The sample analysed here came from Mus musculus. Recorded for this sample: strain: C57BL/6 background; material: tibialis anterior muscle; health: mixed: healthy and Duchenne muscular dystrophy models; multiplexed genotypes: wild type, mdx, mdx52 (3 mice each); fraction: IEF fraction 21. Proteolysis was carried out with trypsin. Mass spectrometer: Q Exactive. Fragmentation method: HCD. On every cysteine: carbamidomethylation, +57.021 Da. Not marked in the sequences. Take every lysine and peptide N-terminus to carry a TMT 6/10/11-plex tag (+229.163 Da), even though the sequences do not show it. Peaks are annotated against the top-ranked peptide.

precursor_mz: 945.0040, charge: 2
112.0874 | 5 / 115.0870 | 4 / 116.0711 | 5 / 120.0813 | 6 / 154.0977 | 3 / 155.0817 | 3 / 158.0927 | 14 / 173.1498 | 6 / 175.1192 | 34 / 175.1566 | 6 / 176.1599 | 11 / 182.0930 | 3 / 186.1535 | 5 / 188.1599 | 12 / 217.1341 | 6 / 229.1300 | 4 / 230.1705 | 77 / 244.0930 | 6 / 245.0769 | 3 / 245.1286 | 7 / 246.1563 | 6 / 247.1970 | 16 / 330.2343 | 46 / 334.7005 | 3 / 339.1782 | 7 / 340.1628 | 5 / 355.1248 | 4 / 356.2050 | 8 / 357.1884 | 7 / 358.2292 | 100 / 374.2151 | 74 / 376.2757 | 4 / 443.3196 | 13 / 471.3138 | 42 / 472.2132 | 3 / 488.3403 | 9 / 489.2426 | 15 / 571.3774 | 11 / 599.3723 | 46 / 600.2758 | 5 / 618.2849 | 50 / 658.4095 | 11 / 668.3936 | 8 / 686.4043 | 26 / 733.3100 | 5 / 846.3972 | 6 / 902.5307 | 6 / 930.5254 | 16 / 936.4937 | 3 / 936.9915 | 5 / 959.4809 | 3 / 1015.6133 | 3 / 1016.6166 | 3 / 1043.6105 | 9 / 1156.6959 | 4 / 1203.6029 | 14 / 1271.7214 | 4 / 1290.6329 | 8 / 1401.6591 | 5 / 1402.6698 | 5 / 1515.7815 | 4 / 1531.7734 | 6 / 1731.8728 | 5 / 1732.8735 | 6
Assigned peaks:
  175.1192 y1 +R
  246.1563 y2 +A
  374.2151 y3 +Q
  489.2426 y4 +D
  618.2849 y5 +E
  733.3100 y6 +D
  846.3972 y7 +L
  959.4809 y8 +I
  1203.6029 y10 +PF
  1290.6329 y11 +S
  1531.7734 y13 +LQ
  358.2292 b1 +Q
  471.3138 b2 +L
  599.3723 b3 +Q
  686.4043 b4 +S
  930.5254 b6 +PF
  1043.6105 b7 +I
  1156.6959 b8 +L
  1271.7214 b9 +D
  1515.7815 b11 +ED
  158.0927 y1-NH3
  229.1300 y2-NH3
  356.2050 y3-H2O
  357.1884 y3-NH3
  472.2132 y4-NH3
  600.2758 y5-H2O
  1401.6591 y12-NH3
  668.3936 b4-H2O
  330.2343 a1
  443.3196 a2
  571.3774 a3
  658.4095 a4
  902.5307 a6
  1015.6133 a7
  936.4937 parent-NH3 2+
  217.1341 int PF-CO
  244.0930 int DQ
  245.0769 int DE
  245.1286 int PF
  112.0874 immonium R-NH3
  120.0813 immonium F
  230.1705 intact tag
  936.9915 parent-NH3 2+ 13C
  1016.6166 a7 13C
  1402.6698 y12-NH3 13C
Call: QLQSPFILDEDQAR
Match confidence: high
Also possible: nothing close
Calculated mass: 1887.9893 Da
Bonds covered: 12 of 13
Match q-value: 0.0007
Taxon: Mus musculus
Residues the ladder does not order: P5-F6